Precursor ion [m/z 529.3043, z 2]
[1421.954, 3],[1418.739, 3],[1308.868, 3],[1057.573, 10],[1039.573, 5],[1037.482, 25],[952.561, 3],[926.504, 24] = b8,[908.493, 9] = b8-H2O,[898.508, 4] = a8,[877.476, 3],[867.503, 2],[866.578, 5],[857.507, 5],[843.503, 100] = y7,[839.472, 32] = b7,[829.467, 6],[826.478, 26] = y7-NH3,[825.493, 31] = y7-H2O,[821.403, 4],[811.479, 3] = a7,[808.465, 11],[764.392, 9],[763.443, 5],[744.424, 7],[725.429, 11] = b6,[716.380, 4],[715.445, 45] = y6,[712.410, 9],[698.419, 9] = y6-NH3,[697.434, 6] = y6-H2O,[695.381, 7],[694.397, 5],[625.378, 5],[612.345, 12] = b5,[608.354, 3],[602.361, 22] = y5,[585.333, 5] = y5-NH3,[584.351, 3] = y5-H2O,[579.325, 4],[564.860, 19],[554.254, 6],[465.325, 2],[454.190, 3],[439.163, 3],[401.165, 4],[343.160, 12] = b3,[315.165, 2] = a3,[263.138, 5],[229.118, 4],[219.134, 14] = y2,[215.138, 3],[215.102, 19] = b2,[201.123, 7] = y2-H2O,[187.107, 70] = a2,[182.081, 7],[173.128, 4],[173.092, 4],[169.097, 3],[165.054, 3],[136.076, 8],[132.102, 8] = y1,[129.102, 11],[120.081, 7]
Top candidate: DVQLRLNSI
ID confidence: confident
Not ruled out: none
Modifications: none | Chemical formula: C45H80N14O15 | Theoretical neutral mass: 1056.5928 Da | Mass error: +1.2 ppm | Explained intensity: 66% | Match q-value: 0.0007

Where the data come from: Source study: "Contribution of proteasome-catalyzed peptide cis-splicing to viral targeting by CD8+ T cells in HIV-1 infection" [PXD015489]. The sample was obtained from Homo sapiens. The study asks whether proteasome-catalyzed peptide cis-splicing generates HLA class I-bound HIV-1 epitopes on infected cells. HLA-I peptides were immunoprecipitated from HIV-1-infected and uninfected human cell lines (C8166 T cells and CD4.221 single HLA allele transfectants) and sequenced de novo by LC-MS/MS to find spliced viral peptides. Conditions of this sample: strain: C8166; material: T cell line cells; treatment: uninfected; extract: HLA class I-bound peptides (W6/32 immunoprecipitation). The experiment did not involve protease digestion of the sample. MS/MS acquired on Orbitrap Fusion Lumos.